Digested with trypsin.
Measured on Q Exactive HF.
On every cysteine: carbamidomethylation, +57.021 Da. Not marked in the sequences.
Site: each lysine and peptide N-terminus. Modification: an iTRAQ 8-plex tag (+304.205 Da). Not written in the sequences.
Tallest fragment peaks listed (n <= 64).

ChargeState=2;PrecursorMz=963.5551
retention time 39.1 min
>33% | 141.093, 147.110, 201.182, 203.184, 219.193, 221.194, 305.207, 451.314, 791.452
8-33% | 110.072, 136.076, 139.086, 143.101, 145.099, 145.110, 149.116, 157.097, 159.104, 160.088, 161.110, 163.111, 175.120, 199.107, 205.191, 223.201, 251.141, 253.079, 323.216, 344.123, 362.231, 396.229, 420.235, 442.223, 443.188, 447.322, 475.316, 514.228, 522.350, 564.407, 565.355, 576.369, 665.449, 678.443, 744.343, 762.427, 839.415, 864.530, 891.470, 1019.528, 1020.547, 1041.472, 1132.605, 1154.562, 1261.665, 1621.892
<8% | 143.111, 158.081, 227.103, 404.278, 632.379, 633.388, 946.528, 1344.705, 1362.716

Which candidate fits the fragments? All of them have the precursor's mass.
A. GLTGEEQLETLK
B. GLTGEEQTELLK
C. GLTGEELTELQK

A
Matched b and y ions per candidate: 13 for A, 10 for B and 7 for C.

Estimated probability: 0.99
Annotation: y1 at 451.314 | y2 at 564.407 | y3 at 665.449 | b1 at 362.231 | b2 at 475.316 | b3 at 576.369 | b4 at 633.388 | b5 at 762.427 | b6 at 891.470 | b7 at 1019.528 | b8 at 1132.605 | b9 at 1261.665 | b10 at 1362.716 | b10-H2O at 1344.705 | a2 at 447.322